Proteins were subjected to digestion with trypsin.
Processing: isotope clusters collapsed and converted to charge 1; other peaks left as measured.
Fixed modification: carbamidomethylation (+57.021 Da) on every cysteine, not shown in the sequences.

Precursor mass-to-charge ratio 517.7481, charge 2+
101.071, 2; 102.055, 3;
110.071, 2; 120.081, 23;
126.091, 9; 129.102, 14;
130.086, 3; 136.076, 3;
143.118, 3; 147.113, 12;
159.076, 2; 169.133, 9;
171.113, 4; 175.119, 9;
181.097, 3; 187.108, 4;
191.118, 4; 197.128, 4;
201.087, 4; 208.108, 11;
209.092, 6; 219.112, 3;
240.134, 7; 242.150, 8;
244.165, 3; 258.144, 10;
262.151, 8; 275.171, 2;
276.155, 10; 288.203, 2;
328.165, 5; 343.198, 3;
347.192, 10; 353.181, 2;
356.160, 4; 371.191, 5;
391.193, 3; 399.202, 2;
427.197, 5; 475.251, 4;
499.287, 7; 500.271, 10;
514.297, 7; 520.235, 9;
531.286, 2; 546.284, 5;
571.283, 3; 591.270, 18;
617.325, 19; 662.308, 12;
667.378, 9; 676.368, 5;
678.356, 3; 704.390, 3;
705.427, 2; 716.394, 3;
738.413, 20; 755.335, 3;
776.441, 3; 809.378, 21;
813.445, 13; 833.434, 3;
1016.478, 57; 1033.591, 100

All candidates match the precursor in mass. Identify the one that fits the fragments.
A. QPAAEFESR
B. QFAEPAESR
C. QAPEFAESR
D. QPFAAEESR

Select D (QPFAAEESR). The counts of b and y ions that match are 4 for A, 3 for B, 3 for C and 7 for D.

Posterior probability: 0.99
Matched peaks: [(175.119, "y1"), (262.151, "y2"), (391.193, "y3"), (520.235, "y4"), (591.270, "y5"), (662.308, "y6"), (809.378, "y7"), (208.108, "b2-H2O"), (209.092, "b2-NH3"), (356.160, "b3-NH3"), (427.197, "b4-NH3"), (755.335, "b7-H2O"), (101.071, "a1"), (102.055, "imm E"), (120.081, "imm F")]